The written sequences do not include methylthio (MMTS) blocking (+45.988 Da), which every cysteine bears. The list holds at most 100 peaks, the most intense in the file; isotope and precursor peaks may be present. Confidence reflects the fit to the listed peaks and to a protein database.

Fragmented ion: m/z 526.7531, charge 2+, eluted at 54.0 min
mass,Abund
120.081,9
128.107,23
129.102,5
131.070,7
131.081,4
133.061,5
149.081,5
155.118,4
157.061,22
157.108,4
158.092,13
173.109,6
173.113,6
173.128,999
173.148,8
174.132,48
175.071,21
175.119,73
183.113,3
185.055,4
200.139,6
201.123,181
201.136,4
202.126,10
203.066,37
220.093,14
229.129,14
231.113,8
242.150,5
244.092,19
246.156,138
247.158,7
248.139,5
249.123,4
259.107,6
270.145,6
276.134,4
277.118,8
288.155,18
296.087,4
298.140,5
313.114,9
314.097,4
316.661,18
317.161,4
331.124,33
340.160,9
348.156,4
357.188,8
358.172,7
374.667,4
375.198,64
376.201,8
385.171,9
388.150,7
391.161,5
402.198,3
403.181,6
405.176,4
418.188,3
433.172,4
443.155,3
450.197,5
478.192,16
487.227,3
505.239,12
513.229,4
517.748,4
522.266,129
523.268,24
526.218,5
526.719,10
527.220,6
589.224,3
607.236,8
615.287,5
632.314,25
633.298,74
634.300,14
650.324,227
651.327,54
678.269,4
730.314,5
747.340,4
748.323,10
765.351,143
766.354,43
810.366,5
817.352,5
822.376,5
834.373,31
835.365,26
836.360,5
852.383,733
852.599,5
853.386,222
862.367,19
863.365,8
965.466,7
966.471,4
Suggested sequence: SLSDQFEAR (0.99)
Calculated monoisotopic mass: 1051.4934 Da; Precursor mass error: -1.7 ppm; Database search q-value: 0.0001; Source protein: Ribosomal protein L19 (AXG93_1062s1260, A0A176W4P0); Position in protein: 154-162; Order not fixed by the main ion series: none
Matched peaks: 175.119 = y1; 246.156 = y2; 375.198 = y3; 522.266 = y4; 650.324 = y5; 765.351 = y6; 852.383 = y7; 965.466 = y8; 201.123 = b2; 288.155 = b3; 403.181 = b4; 157.108 = y1-H2O; 158.092 = y1-NH3; 229.129 = y2-NH3; 357.188 = y3-H2O; 358.172 = y3-NH3; 505.239 = y4-NH3; 632.314 = y5-H2O; 633.298 = y5-NH3; 316.661 = y5-H2O(2+); 747.340 = y6-H2O; 748.323 = y6-NH3; 374.667 = y6-NH3(2+); 834.373 = y7-H2O; 183.113 = b2-H2O; 270.145 = b3-H2O; 385.171 = b4-H2O; 513.229 = b5-H2O; 173.128 = a2; 517.748 = p-H2O(2+); 175.071 = int(SD-CO); 185.055 = int(SD-H2O); 203.066 = int(SD); 244.092 = int(DQ); 248.139 = int(QF-CO); 249.123 = int(FE-CO); 259.107 = int(FE-H2O); 276.134 = int(QF); 277.118 = int(FE); 313.114 = int(SDQ-H2O); 331.124 = int(SDQ); 348.156 = int(FEA); 391.161 = int(DQF); 405.176 = int(QFE); 478.192 = int(SDQF); 120.081 = Imm-F; 174.132 = a2 isotope; 202.126 = b2 isotope; 247.158 = y2 isotope; 317.161 = y5-H2O(2+) isotope; 376.201 = y3 isotope; 523.268 = y4 isotope; 634.300 = y5-NH3 isotope; 651.327 = y5 isotope; 766.354 = y6 isotope; 853.386 = y7 isotope; 966.471 = y8 isotope

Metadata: Taxonomy: Marchantia polymorpha. The protein sample was treated with trypsin for digestion. Fragmentation was carried out by HCD, with Orbitrap Exploris 480 as the instrument.